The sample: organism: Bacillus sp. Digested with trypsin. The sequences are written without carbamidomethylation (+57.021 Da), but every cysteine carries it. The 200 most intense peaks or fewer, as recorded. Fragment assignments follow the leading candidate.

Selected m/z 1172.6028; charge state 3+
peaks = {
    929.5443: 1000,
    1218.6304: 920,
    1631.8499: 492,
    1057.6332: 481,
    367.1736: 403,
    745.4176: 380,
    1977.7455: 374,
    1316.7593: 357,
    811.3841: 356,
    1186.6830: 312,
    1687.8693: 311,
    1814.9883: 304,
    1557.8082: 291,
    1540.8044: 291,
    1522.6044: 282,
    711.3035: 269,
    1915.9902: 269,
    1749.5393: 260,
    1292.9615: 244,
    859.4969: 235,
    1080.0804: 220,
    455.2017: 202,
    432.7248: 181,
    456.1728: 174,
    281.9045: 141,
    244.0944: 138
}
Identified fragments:
b3: 367.1736
b6: 711.3035
y7: 745.4176
y9: 929.5443
y10: 1057.6332
y11: 1186.6830
y14-NH3: 1540.8044
y16: 1814.9883
Rank 1: THQSQEVISAYQDLTKEELEEKAIEVTIAGR, low, 60%
Precursor neutral mass: 3514.787 Da